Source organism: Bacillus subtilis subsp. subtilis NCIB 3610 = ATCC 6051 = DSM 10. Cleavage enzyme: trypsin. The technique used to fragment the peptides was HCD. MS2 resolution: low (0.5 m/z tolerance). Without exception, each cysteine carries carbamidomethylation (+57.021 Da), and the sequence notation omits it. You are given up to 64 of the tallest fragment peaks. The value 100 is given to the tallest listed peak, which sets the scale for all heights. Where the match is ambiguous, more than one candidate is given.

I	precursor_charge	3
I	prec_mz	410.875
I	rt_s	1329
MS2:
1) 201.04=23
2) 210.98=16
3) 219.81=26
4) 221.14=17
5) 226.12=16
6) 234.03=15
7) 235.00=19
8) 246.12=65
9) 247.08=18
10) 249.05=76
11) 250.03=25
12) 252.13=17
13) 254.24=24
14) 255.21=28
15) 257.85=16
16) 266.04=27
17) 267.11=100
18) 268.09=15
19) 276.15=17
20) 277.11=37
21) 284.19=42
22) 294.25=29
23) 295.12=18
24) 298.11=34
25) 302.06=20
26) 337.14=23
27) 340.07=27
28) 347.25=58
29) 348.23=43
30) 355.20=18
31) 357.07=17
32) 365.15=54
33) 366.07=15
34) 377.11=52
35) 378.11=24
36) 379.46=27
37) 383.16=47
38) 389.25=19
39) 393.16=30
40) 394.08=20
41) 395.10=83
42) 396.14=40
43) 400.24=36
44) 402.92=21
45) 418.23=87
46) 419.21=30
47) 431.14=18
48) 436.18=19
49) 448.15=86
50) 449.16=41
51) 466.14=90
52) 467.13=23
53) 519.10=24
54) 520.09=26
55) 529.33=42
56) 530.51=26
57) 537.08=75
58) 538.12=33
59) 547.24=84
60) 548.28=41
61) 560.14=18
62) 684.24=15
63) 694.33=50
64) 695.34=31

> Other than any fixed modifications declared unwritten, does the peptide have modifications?
No.

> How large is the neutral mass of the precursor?
From (m/z − 1.00728) × 3 we get 1229.603 Da.

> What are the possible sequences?
EHQAAFEATVK (0.99)

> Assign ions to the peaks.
{"267.11": "b2", "466.14": "b4", "418.23": "y4", "448.15": "b4-H2O", "547.24": "y5", "395.10": "b3", "249.05": "b2-H2O", "246.12": "y2", "347.25": "y3", "377.11": "b3-H2O", "694.33": "y6", "383.16": "y7++", "548.28": "y5 iso1", "419.21": "y4 iso1", "467.13": "b4 iso1", "684.24": "b6"}

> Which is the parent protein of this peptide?
Phosphoribosylformylglycinamidine synthase subunit PurL (purL, P12042), residues 684 to 694.

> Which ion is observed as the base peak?
m/z 267.11 corresponds to b2, i.e. the first 2 residues (EH), charge 1+.

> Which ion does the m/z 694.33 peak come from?
m/z 694.33, ion y6, the last 6 residues (FEATVK), charge 1+.

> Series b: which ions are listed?
b2, b3, b4 and b6.